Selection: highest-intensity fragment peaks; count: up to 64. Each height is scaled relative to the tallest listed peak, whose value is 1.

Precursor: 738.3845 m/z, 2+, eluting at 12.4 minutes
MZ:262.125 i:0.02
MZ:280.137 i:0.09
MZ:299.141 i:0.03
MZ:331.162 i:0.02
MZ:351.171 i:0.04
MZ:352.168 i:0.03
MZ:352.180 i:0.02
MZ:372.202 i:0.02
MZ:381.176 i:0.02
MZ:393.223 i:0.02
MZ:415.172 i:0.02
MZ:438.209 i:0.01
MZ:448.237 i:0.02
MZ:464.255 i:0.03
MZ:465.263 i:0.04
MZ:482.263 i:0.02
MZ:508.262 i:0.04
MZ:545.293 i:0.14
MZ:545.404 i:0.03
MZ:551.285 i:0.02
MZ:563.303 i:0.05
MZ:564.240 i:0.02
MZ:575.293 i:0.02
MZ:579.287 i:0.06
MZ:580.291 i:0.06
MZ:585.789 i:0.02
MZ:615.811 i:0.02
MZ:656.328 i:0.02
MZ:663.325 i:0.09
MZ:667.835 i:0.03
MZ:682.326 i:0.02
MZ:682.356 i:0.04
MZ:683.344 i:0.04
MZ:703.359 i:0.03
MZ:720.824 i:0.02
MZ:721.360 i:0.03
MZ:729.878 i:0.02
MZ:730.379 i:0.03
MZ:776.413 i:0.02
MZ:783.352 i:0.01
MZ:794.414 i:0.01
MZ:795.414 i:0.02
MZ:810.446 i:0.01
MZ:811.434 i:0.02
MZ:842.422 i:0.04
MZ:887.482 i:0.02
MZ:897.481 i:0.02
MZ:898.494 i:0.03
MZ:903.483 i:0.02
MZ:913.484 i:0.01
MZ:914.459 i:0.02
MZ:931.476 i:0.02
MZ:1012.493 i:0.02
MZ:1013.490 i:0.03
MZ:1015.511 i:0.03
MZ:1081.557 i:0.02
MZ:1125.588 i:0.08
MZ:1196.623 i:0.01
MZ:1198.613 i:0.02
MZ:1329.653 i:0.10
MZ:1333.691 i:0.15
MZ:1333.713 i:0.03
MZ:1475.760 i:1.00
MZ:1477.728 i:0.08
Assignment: AAHALDSKHPEATK - 99%
Modified residues: none
Molecular formula: C63H102N20O21
Precursor error: +1.1 ppm
Intensity explained: 67%
Backbone bonds with an ion: 10 of 13
Taxon: Caulobacter vibrioides
Neutral mass: 1474.754 Da
Order not fixed by the main ion series: E11-T13
Fragment ions:
MZ:262.125 i:0.02 label:b3-H2O
MZ:280.137 i:0.09 label:b3
MZ:299.141 i:0.03 label:unassigned
MZ:331.162 i:0.02 label:DSK internal
MZ:351.171 i:0.04 label:b4
MZ:352.168 i:0.03 label:unassigned
MZ:352.180 i:0.02 label:unassigned
MZ:372.202 i:0.02 label:unassigned
MZ:381.176 i:0.02 label:unassigned
MZ:393.223 i:0.02 label:AHAL internal
MZ:415.172 i:0.02 label:unassigned
MZ:438.209 i:0.01 label:unassigned
MZ:448.237 i:0.02 label:y4
MZ:464.255 i:0.03 label:b5
MZ:465.263 i:0.04 label:unassigned
MZ:482.263 i:0.02 label:unassigned
MZ:508.262 i:0.04 label:unassigned
MZ:545.293 i:0.14 label:y5
MZ:545.404 i:0.03 label:unassigned
MZ:551.285 i:0.02 label:unassigned
MZ:563.303 i:0.05 label:y10++
MZ:564.240 i:0.02 label:unassigned
MZ:575.293 i:0.02 label:unassigned
MZ:579.287 i:0.06 label:b6
MZ:580.291 i:0.06 label:unassigned
MZ:585.789 i:0.02 label:unassigned
MZ:615.811 i:0.02 label:unassigned
MZ:656.328 i:0.02 label:b13-H2O++
MZ:663.325 i:0.09 label:unassigned
MZ:667.835 i:0.03 label:unassigned
MZ:682.326 i:0.02 label:unassigned
MZ:682.356 i:0.04 label:y6
MZ:683.344 i:0.04 label:unassigned
MZ:703.359 i:0.03 label:unassigned
MZ:720.824 i:0.02 label:unassigned
MZ:721.360 i:0.03 label:unassigned
MZ:729.878 i:0.02 label:precursor-NH3++
MZ:730.379 i:0.03 label:precursor-NH3++ M+1
MZ:776.413 i:0.02 label:b8-H2O
MZ:783.352 i:0.01 label:unassigned
MZ:794.414 i:0.01 label:b8
MZ:795.414 i:0.02 label:unassigned
MZ:810.446 i:0.01 label:y7
MZ:811.434 i:0.02 label:unassigned
MZ:842.422 i:0.04 label:unassigned
MZ:887.482 i:0.02 label:unassigned
MZ:897.481 i:0.02 label:y8
MZ:898.494 i:0.03 label:unassigned
MZ:903.483 i:0.02 label:a9
MZ:913.484 i:0.01 label:unassigned
MZ:914.459 i:0.02 label:b9-NH3
MZ:931.476 i:0.02 label:b9
MZ:1012.493 i:0.02 label:y9
MZ:1013.490 i:0.03 label:unassigned
MZ:1015.511 i:0.03 label:unassigned
MZ:1081.557 i:0.02 label:unassigned
MZ:1125.588 i:0.08 label:y10
MZ:1196.623 i:0.01 label:y11
MZ:1198.613 i:0.02 label:unassigned
MZ:1329.653 i:0.10 label:b13
MZ:1333.691 i:0.15 label:y12
MZ:1333.713 i:0.03 label:unassigned
MZ:1475.760 i:1.00 label:precursor
MZ:1477.728 i:0.08 label:unassigned

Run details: The sample was obtained from Caulobacter vibrioides NA1000. The sample: strain: NA1000; material: whole cells. enzyme=trypsin. Measured on timsTOF Pro.